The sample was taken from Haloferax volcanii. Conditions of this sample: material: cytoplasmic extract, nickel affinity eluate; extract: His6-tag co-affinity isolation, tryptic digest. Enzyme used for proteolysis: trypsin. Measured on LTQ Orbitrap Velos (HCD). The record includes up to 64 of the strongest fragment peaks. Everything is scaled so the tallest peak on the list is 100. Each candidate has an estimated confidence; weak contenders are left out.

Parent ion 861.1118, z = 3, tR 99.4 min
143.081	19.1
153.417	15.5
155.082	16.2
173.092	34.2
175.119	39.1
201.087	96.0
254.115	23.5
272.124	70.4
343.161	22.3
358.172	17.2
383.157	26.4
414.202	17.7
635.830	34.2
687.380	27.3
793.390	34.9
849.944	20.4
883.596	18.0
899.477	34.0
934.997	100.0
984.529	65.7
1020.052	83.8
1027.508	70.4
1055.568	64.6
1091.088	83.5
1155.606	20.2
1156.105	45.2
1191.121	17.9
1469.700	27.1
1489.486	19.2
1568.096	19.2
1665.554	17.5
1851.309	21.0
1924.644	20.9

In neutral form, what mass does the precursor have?
2580.314 Da [(m/z − 1.00728) × 3].

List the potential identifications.
EAAEAAAVAVLVSESRPGGEGVGVAER (firm, 99%)

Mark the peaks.
internal-AA = 143.081, internal-PG = 155.082, a2+ = 173.092, y1+ = 175.119, b2+ = 201.087, b3-H2O+ = 254.115, b3+ = 272.124, internal-AAEA = 343.161, y3-NH3+ = 358.172, b4-H2O+ = 383.157, y13++ = 635.830, y7+ = 687.380, y17++ = 849.944, y18++ = 899.477, y19++ = 934.997, y20++ = 984.529, y21++ = 1020.052, y11+ = 1027.508, y22++ = 1055.568, y23++ = 1091.088, y24++ = 1155.606, y24++ isotope = 1156.105, y25++ = 1191.121, y15-NH3+ = 1469.700

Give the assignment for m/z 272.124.
Assignment for m/z 272.124: b3+, i.e. the first 3 residues (EAA), charge 1+.

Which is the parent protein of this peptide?
NUDIX domain-containing protein (JK351_12485, A0A8T5C3S2), residues 251 to 277; the same sequence is also encoded elsewhere (other genes: 3).

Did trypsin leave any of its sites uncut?
None were missed.